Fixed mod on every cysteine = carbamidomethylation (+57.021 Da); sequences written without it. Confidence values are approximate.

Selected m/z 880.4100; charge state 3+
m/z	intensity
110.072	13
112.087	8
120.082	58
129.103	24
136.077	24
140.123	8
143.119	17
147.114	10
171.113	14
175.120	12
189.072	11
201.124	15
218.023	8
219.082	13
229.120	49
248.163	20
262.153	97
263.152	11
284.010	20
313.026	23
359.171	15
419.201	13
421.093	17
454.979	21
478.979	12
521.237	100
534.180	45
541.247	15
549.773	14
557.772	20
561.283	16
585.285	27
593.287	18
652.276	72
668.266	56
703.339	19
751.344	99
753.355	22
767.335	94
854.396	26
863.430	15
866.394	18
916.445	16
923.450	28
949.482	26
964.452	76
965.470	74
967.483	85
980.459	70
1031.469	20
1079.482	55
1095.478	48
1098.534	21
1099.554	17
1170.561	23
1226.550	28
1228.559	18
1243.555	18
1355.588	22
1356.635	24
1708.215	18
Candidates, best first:
  AGEVHTGTTIM(+15.99)AVEFDGGVVMGSDSR	0.90
  AGEVHTGTTIMAVEFDGGVVM(+15.99)GSDSR	0.10
Modifications: oxidation on M11
Theoretical neutral mass: 2638.2003 Da
Precursor mass error: +3.0 ppm
Explained intensity: 51%
Cleavages seen: 14 of 25
Protein: Proteasome subunit beta type-9 (PSMB9, P28065)
Residues: 14-39
Precursor neutral mass: 2638.208 Da
Marked peaks, assuming the first: [(175.120, "y1"), (262.153, "y2"), (521.237, "y5"), (652.276, "y6"), (751.344, "y7"), (964.452, "y10"), (1079.482, "y11"), (1226.550, "y12"), (1355.588, "y13"), (753.355, "b8"), (854.396, "b9"), (967.483, "b10"), (557.772, "b11^2"), (593.287, "b12^2"), (359.171, "y3-H2O"), (949.482, "b10-H2O"), (143.119, "internal-AV-CO"), (171.113, "internal-AV"), (189.072, "internal-MG"), (201.124, "internal-EV-CO"), (219.082, "internal-M(+15.99)A"), (229.120, "internal-EV"), (110.072, "imm. H"), (112.087, "imm. R-NH3"), (120.082, "imm. F")]

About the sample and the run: The sample was prepared from Homo sapiens. Digest: trypsin. Fragmentation was done with HCD.